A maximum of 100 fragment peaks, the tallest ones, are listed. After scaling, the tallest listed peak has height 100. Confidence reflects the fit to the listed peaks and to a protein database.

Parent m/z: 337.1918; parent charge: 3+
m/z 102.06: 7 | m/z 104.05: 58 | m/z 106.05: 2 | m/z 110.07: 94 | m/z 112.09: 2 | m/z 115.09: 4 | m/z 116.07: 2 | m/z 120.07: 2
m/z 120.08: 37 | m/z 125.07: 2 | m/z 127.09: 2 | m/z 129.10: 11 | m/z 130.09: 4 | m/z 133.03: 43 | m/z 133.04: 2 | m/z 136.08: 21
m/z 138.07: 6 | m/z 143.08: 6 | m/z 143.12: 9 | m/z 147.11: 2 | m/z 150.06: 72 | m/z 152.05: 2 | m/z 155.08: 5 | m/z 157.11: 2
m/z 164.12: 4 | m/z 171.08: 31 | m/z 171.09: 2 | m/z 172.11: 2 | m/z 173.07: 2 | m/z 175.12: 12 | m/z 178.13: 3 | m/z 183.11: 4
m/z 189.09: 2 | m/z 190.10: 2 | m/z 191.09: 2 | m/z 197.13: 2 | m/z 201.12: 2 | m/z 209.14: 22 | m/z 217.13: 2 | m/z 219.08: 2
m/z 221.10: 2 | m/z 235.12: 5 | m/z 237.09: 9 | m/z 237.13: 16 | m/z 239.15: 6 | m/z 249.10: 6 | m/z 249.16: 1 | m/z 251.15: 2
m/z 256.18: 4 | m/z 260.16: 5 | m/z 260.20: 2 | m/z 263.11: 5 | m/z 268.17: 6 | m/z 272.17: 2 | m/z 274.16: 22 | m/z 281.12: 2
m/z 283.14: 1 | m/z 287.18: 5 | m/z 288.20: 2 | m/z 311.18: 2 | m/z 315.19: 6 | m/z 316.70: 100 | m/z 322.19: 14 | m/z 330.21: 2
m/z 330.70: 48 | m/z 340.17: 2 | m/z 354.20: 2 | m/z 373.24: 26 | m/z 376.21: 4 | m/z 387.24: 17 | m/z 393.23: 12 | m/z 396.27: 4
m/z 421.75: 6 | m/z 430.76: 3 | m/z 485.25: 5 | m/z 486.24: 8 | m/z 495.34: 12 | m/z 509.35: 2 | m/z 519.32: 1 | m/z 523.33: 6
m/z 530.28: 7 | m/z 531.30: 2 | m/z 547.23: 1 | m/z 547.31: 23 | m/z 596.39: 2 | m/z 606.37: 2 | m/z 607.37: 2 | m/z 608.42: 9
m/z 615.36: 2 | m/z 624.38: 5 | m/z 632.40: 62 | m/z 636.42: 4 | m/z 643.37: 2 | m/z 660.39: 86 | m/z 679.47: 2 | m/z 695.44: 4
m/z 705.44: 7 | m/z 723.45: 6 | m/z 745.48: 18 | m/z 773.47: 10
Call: HVRPGLLSM, very high, 99%
Cleavages seen: 6 of 8
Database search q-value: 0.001
Protein match: Peptidyl-prolyl cis-trans isomerase, mitochondrial (csr-1, P10255)
Species: Neurospora crassa
Observed mass: 1008.554 Da
Cleavage: one end was not made by the enzyme
Assignments: 104.05 = M immonium; 110.07 = H immonium; 112.09 = R-NH3 immonium; 127.09 = internal-PG-CO; 150.06 = y1; 155.08 = internal-PG; 183.11 = internal-LS-H2O; 201.12 = internal-LS; 209.14 = a2; 219.08 = y2-H2O; 237.09 = y2; 237.13 = b2; 256.18 = internal-VR; 268.17 = internal-PGL; 274.16 = b5++; 311.18 = internal-RPG; 322.19 = b6-NH3++; 330.70 = b6++; 376.21 = b3-NH3; 387.24 = b7++; 393.23 = b3; 421.75 = b8-H2O++; 430.76 = b8++; 519.32 = a5; 530.28 = b5-NH3; 547.31 = b5; 632.40 = a6; 643.37 = b6-NH3; 660.39 = b6; 745.48 = a7; 773.47 = b7

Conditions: The biological source of the sample is Neurospora crassa. The sample: strain: FGSC 2489; genotype: wild type; medium: Vogel's salts, pre-grown on 2% sucrose; treatment: glucomannodextrins; dose: 2 mM; time: 2 minute. Digestion: trypsin. Tandem mass spectra were obtained on Q Exactive.